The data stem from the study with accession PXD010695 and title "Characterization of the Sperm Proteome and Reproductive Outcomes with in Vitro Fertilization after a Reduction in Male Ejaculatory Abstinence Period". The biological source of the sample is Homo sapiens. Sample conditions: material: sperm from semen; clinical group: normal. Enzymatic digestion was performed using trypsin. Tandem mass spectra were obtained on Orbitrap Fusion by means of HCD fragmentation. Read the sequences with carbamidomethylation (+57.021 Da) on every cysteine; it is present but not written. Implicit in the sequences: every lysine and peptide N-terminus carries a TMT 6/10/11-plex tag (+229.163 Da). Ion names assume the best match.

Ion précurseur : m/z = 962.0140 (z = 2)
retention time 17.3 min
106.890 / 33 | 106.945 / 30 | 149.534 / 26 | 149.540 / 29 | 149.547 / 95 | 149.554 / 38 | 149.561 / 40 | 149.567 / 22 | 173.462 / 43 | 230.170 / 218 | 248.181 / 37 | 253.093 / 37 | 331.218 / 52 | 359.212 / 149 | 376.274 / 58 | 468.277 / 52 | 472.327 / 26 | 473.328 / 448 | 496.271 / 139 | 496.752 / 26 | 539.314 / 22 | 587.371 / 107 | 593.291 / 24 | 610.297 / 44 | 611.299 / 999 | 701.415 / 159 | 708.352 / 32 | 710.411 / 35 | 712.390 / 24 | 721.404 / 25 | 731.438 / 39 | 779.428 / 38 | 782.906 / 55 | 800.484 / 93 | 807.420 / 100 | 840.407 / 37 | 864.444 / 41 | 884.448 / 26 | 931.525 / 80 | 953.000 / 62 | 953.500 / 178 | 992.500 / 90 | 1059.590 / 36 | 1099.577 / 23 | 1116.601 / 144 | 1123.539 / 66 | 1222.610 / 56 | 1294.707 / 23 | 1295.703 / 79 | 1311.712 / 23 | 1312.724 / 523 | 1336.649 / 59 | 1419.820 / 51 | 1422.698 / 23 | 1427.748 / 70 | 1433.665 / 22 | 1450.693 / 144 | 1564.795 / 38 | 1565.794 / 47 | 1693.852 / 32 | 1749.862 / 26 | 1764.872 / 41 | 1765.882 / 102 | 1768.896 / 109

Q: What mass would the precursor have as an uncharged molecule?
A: Neutral mass: 1922.013 Da; formula: (m/z − 1.00728) × 2.

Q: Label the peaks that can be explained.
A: {"611.299": "b3", "1312.724": "y10", "473.328": "y2", "230.170": "cleaved tag", "953.500": "precursor-NH3++", "701.415": "y4", "359.212": "b1", "1116.601": "y8", "1450.693": "b11", "496.271": "b2", "587.371": "y3", "807.420": "b5", "800.484": "y5", "992.500": "b7", "931.525": "y6", "1295.703": "y10-NH3", "1427.748": "y11", "1123.539": "b8", "953.000": "precursor-H2O++", "1336.649": "b10", "376.274": "y1", "1222.610": "b9", "782.906": "y12++", "468.277": "a2", "331.218": "a1", "864.444": "b6", "779.428": "a5", "253.093": "int. HD", "1059.590": "y7", "708.352": "b4", "496.752": "b7++", "593.291": "b3-H2O", "1422.698": "a11", "1099.577": "y8-NH3", "1433.665": "b11-NH3"}

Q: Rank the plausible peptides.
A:
  EHDPVGQMVNNPK (very high)

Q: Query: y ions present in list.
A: y1, y2, y3, y4, y5, y6, y7, y8, y10, y11 and y12.